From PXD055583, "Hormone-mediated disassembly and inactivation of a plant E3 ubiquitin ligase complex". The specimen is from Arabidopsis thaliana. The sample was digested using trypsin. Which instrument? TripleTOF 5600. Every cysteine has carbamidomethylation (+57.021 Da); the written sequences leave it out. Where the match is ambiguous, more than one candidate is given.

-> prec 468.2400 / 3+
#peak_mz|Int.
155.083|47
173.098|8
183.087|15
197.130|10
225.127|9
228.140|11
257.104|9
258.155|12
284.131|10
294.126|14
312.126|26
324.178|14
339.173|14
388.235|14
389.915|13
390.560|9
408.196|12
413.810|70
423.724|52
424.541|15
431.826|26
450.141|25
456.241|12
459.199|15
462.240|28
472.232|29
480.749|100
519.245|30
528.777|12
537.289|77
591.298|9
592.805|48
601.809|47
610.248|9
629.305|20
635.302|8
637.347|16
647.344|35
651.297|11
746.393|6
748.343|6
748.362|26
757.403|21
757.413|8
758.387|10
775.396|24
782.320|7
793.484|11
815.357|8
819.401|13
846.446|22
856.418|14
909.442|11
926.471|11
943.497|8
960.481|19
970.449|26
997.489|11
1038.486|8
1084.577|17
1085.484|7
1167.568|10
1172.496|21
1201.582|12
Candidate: EAELNAQKDQEK
How sure: near certain
Alternatives: nothing close
PTMs: none | Theoretical neutral mass: 1401.6736 Da | Precursor mass error: +17.5 ppm | Bond coverage: 7 of 11 | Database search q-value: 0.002 | Neutral mass: 1401.698 Da
Peak annotations: 480.749 -> y8++; 537.289 -> y9++; 423.724 -> y7++; 592.805 -> y10-H2O++; 601.809 -> y10++; 647.344 -> y5; 519.245 -> y4; 472.232 -> y8-NH3++; 462.240 -> precursor-H2O+++; 312.126 -> b3-H2O; 775.396 -> y6; 846.446 -> y7; 757.403 -> y6-H2O; 960.481 -> y8; 324.178 -> y5++; 528.777 -> y9-NH3++; 758.387 -> y6-NH3